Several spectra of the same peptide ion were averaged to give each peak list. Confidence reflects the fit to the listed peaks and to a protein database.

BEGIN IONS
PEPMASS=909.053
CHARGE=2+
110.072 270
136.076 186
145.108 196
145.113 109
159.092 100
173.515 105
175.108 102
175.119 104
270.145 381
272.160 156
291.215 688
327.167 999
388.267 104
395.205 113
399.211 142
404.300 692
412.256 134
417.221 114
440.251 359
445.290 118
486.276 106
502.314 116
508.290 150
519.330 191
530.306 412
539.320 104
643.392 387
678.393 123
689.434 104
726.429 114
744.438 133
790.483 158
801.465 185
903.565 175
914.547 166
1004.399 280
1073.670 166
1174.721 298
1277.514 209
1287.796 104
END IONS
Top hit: [+144.1021]-NGTLITGIITAVDIK[+144.1021]
Match probability: 99%
Mods: an iTRAQ 4-plex tag on the N-terminus and an iTRAQ 4-plex tag on K15; Monoisotopic mass: 1816.0913 Da; Residues whose order the peaks leave open: N1-T3, A11-V12
Marked peaks:
- 291.215: y1
- 404.300: y2
- 519.330: y3
- 689.434: y5
- 790.483: y6
- 903.565: y7
- 1073.670: y9
- 1174.721: y10
- 1287.796: y11
- 417.221: b3
- 530.306: b4
- 643.392: b5
- 744.438: b6
- 801.465: b7
- 914.547: b8
- 399.211: b3-18
- 726.429: b6-18
- 502.314: a4
- 272.160: internal GTL
- 145.108: whole tag

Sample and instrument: Source organism: Plasmodium falciparum. Note that fragmentation was by HCD.